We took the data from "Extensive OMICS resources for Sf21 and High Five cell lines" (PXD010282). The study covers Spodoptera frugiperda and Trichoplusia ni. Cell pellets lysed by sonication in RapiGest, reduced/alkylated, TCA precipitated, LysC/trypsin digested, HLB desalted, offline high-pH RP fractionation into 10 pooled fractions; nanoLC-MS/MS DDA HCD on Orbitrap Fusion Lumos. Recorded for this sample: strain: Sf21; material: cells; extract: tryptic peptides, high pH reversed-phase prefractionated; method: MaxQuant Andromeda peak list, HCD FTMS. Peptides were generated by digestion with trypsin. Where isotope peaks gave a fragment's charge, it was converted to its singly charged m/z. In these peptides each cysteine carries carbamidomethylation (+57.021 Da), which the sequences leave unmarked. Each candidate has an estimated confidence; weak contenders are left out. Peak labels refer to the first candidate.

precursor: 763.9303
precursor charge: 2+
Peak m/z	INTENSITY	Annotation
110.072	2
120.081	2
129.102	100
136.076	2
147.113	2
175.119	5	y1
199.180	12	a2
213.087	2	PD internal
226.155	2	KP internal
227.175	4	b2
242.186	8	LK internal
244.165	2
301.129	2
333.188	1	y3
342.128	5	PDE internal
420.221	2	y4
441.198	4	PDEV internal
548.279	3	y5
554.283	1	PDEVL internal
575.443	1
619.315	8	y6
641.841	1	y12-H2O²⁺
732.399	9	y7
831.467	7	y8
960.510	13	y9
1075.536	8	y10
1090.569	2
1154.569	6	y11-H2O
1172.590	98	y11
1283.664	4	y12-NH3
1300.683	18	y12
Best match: LLKPDEVLAQSGTR
Confidence: 0.99
Lower-ranked matches: none close
Calculated mass: 1525.8464 Da
Error: -0.2 ppm
Matched intensity: 66%
Neutral mass: 1525.846 Da